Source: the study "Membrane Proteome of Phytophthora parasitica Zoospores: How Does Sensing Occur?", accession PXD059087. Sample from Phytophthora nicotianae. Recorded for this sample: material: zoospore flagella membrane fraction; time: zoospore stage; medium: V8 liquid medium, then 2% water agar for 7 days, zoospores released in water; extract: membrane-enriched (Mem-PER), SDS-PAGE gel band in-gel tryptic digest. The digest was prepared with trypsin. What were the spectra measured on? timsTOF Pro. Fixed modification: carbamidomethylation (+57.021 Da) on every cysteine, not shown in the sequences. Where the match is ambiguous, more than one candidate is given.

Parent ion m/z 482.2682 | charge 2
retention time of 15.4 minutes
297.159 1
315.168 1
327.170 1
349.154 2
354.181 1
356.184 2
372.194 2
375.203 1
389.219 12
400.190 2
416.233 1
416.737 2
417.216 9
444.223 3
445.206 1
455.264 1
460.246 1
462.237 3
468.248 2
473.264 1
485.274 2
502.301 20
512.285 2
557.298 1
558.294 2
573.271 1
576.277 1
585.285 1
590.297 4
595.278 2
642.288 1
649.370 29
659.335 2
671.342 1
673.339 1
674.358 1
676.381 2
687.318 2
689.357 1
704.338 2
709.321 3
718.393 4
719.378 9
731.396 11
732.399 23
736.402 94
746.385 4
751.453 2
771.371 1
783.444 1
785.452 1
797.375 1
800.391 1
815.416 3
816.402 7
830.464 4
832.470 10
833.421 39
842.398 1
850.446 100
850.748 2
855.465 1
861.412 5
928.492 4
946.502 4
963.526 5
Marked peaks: 389.219 -> y_3 +NQK | 502.301 -> y_4 +L | 649.370 -> y_5 +F | 736.402 -> y_6 +S | 850.446 -> y_7 +N | 315.168 -> b_3 +INS | 462.237 -> b_4 +F | 372.194 -> y_3-NH3 | 485.274 -> y_4-NH3 | 718.393 -> y_6-H2O | 719.378 -> y_6-NH3 | 833.421 -> y_7-NH3 | 417.216 -> y_7-NH3++ | 297.159 -> b_3-H2O | 444.223 -> b_4-H2O | 445.206 -> b_4-NH3 | 558.294 -> b_5-NH3 | 800.391 -> b_7-NH3 | 473.264 -> precursor-H2O++ | 963.526 -> precursor | 349.154 -> internal NSF | 375.203 -> internal FLN
Shortlist:
1. INSFLNQK, 99%
Formula: C43H70N12O13; Calculated monoisotopic mass: 962.5185 Da; Error: +3.4 ppm; Share of listed intensity explained: 72%; Source protein: ATP synthase F0 subunit 8 (atp8, A0A222AK33); Species: Phytophthora nicotianae; Residues the ladder does not order: N6-K8